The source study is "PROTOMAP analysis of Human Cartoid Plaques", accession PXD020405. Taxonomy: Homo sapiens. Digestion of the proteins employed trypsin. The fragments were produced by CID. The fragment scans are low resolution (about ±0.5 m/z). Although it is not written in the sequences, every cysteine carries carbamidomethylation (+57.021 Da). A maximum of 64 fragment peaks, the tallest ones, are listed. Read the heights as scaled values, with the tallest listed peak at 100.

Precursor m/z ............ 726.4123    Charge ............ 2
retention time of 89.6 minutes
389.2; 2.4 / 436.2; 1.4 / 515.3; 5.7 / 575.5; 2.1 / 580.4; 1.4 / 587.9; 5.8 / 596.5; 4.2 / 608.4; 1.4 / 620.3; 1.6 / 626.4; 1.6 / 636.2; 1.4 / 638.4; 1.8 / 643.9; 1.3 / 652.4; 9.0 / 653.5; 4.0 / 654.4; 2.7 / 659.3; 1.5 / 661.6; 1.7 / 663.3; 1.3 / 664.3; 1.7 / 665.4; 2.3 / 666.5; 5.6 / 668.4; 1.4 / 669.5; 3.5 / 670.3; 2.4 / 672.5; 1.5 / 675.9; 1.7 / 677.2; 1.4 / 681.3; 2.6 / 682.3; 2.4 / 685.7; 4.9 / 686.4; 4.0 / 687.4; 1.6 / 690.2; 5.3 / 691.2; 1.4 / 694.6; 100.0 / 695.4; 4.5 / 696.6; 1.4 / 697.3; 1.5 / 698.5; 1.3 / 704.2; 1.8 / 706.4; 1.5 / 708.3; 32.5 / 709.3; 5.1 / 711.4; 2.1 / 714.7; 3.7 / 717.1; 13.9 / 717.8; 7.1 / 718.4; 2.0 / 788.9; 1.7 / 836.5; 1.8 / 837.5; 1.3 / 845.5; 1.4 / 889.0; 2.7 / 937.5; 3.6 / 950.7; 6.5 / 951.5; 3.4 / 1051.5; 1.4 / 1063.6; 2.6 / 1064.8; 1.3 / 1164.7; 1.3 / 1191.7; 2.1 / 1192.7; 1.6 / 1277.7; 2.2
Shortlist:
1. LM[Oxidation]QLNLAHNILR (prob. 0.99)
Modified residues: oxidation on M2; Chemical formula: C63H110N20O17S; Monoisotopic mass: 1450.8079 Da; Error: +1.5 ppm; Bonds covered: 6 of 11; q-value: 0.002; Neutral mass: 1450.810 Da; Peptide ends: one end was not made by the enzyme
Labelled peaks:
389.2 b(3)
515.3 y(4)
596.5 y(10)^2
652.4 y(5)
653.5 y(5)+i
711.4 b(6)-H2O
717.1 p-H2O^2
937.5 b(8)
950.7 y(8)
951.5 y(8)+i
1063.6 y(9)
1191.7 y(10)
1192.7 y(10)+i
1277.7 b(11)